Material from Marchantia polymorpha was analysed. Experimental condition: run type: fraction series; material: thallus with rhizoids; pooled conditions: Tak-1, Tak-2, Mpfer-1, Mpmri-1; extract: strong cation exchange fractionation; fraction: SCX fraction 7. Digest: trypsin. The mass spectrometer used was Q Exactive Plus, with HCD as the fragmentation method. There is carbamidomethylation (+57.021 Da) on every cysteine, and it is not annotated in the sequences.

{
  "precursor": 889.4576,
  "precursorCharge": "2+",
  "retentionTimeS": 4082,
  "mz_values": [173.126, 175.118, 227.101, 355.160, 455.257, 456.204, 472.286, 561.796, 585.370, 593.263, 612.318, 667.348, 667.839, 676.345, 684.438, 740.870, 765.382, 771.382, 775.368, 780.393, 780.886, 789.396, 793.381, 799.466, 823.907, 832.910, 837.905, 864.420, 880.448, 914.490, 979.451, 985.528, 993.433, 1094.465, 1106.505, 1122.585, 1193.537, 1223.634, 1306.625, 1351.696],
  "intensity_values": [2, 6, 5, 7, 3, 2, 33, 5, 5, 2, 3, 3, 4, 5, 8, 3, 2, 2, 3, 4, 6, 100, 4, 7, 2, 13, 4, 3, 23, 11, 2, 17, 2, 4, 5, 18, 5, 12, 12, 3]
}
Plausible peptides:
- LSPEQTHADDVIPSLR (prob. 0.99)
Elemental formula: C76H124N22O27 | Precursor error: +0.0 ppm | Share of listed intensity explained: 97% | Backbone bonds with an ion: 13 of 15 | Measured neutral mass: 1776.901 Da
Explained peaks: 173.13 a2, 175.12 y1, 227.10 internal-PE, 355.16 internal-PEQ, 455.26 y4-NH3, 456.20 internal-PEQT, 472.29 y4, 561.80 y10 2+, 585.37 y5, 593.26 internal-PEQTH, 612.32 y11 2+, 667.35 y12-H2O 2+, 667.84 y12-NH3 2+, 676.35 y12 2+, 684.44 y6, 740.87 y13 2+, 765.38 a7, 775.37 b7-H2O, 780.39 y14-H2O 2+, 780.89 y14-NH3 2+, 789.40 y14 2+, 793.38 b7, 799.47 y7, 823.91 y15-H2O 2+, 832.91 y15 2+, 864.42 b8, 880.45 precursor-H2O 2+, 914.49 y8, 979.45 b9, 985.53 y9, 1094.47 b10, 1122.59 y10, 1193.54 b11, 1223.63 y11, 1306.63 b12, 1351.70 y12